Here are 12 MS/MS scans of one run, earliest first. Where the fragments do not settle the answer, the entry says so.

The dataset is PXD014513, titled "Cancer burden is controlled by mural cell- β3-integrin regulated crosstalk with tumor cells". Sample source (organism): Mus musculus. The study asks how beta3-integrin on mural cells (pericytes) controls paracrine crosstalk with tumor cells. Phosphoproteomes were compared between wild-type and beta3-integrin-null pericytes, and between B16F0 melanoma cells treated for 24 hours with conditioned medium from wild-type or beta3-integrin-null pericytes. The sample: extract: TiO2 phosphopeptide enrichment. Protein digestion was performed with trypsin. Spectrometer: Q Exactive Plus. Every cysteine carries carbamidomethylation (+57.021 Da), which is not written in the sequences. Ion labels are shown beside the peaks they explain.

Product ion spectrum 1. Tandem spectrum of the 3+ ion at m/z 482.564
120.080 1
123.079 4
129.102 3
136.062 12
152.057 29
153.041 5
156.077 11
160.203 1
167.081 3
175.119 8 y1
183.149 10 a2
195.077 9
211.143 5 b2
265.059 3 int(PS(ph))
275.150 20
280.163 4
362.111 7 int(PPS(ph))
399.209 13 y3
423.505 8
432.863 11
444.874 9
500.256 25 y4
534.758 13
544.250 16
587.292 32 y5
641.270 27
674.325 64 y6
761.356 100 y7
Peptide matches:
1) LPPS(ph)PLSSSTSHR | 99%
Cleavages seen: 7 of 12 | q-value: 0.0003 | Species: Mus musculus | Neutral mass: 1444.670 Da

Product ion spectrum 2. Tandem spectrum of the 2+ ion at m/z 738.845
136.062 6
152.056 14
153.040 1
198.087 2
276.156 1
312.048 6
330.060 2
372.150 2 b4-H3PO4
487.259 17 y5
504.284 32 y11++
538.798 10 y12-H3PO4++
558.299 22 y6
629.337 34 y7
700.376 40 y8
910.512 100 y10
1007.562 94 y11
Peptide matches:
1) SSQS(ph)PPLAAAGPSAR | 95%
Cleavages seen: 6 of 14 | Species: Mus musculus | Neutral mass: 1475.675 Da

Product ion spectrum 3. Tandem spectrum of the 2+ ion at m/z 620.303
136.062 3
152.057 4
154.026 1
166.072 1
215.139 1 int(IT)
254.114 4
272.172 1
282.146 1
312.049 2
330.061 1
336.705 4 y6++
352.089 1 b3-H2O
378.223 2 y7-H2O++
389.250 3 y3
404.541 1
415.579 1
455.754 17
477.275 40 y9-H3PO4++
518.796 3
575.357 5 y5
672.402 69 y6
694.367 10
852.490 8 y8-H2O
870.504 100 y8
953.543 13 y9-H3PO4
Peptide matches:
1) STT(ph)PTPSVITR | 98%
Cleavages seen: 4 of 10 | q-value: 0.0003 | Species: Mus musculus | Neutral mass: 1238.591 Da

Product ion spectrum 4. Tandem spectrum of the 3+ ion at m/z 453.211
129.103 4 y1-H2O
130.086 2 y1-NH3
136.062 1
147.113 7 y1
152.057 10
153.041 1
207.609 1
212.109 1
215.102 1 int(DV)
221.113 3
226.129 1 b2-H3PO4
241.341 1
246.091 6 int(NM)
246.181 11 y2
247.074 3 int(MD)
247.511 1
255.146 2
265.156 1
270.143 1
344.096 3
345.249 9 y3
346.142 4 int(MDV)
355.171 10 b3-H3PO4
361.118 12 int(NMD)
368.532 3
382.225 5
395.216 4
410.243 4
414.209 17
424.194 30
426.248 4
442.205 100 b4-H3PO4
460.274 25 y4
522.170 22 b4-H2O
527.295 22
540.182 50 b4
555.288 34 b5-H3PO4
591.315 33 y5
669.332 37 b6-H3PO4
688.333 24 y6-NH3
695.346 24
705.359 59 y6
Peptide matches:
1) S(ph)RESLNMDVVK | 98%
Cleavages seen: 7 of 10 | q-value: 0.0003 | Species: Mus musculus | Neutral mass: 1356.611 Da

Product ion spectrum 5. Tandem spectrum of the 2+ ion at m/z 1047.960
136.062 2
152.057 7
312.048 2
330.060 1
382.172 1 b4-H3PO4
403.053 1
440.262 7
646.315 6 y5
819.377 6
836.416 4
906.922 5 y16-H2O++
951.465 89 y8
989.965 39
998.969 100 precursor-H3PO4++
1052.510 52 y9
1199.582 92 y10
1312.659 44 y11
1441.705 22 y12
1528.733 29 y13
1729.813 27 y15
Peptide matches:
1) S(ph)PTNSSEIFTPAHEENVR | 70%
2) SPT(ph)NSSEIFTPAHEENVR | 25%
These differ only in where the modification sits.
Species: Mus musculus | Neutral mass: 2093.905 Da

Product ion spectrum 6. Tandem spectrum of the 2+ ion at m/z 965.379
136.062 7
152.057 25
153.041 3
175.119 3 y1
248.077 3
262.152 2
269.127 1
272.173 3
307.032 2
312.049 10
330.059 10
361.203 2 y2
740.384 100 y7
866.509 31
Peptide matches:
1) GGAAGSS(ph)PEQTS(ph)PPGGAWR | 35%
2) GGAAGS(ph)SPEQTS(ph)PPGGAWR | 10%
3) GGAAGS(ph)S(ph)PEQTSPPGGAWR | 5%
These differ only in where the modification sits.
Neutral mass: 1928.743 Da

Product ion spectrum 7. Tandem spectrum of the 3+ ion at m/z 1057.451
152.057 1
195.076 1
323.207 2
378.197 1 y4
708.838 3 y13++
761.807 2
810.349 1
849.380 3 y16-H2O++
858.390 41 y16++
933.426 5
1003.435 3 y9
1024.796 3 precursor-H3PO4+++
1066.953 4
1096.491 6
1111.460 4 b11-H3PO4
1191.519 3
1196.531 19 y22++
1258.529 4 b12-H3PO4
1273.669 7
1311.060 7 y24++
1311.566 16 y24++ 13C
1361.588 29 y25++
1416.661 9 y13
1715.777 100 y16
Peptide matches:
1) AS(ph)PITNDGEDEFVPSDGLDKDEYAFSSGK | 90%
Cleavages seen: 7 of 28 | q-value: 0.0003 | Species: Mus musculus | Neutral mass: 3169.331 Da

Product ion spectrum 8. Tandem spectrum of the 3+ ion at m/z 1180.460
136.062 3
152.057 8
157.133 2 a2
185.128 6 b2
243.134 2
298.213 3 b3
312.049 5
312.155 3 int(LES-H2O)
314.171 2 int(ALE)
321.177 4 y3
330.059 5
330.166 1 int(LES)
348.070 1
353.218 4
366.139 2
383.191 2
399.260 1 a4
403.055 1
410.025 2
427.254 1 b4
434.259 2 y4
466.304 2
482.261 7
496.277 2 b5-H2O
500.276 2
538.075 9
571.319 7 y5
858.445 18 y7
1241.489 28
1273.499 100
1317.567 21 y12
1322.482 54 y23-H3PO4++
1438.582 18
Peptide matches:
1) IALESVGQPEEQM(ox)ES(ph)GNCS(ph)GGDDDWTHLSSK | 80%
2) IALES(ph)VGQPEEQM(ox)ES(ph)GNCSGGDDDWTHLSSK | 5%
These differ only in where the modification sits.
Species: Mus musculus | Neutral mass: 3538.358 Da

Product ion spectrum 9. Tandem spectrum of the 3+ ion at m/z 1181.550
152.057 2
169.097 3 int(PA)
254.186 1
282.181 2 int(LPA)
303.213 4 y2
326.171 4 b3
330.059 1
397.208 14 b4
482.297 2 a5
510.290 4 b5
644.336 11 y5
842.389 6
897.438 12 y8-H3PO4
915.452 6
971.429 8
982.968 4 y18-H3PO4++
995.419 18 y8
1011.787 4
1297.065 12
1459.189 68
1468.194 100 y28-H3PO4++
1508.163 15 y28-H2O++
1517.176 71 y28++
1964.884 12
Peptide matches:
1) DLPAIPGVTSPTSDEPPMQASQSQLPSS(ph)PEDKR | 45%
2) DLPAIPGVTSPTSDEPPMQASQSQLPS(ph)SPEDKR | 10%
These differ only in where the modification sits.
Neutral mass: 3541.628 Da

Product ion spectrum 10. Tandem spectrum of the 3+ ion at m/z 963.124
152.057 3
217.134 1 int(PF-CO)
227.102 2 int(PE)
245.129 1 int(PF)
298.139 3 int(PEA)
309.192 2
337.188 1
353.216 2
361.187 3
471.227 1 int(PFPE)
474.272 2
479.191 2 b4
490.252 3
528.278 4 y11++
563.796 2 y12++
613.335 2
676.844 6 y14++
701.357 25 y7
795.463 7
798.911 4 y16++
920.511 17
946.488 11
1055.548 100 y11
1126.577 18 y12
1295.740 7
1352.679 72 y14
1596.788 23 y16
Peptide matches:
1) TS(ph)PIPESSPAPFPFPEAPGSLPSSSAPR | 50%
Neutral mass: 2886.350 Da

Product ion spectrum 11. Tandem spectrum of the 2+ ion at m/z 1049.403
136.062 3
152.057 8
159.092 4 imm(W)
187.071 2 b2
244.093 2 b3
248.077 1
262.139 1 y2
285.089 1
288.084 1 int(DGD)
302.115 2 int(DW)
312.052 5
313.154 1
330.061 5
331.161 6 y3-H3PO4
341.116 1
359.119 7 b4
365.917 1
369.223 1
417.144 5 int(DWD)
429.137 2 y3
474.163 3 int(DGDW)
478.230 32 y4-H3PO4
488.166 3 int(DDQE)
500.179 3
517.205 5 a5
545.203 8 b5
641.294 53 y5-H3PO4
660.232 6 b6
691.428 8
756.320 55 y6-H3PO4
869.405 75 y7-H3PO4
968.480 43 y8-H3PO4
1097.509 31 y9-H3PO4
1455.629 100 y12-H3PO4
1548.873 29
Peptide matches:
1) ADGDWDDQEVLDYFS(ph)DK | 99%
Cleavages seen: 7 of 16 | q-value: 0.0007 | Species: Mus musculus | Neutral mass: 2096.791 Da

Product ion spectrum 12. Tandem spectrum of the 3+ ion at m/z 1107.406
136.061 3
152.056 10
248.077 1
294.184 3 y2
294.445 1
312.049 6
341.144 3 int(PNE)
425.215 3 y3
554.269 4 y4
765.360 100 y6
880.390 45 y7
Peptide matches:
1) WEGGDSNSDDYDLESDMS(ph)NGWDPNEMFK | 20%
2) WEGGDS(ph)NSDDYDLESDMSNGWDPNEMFK | 10%
3) WEGGDSNSDDYDLES(ph)DMSNGWDPNEMFK | 10%
4) WEGGDSNS(ph)DDYDLESDMSNGWDPNEMFK | 10%
These differ only in where the modification sits.
Neutral mass: 3319.196 Da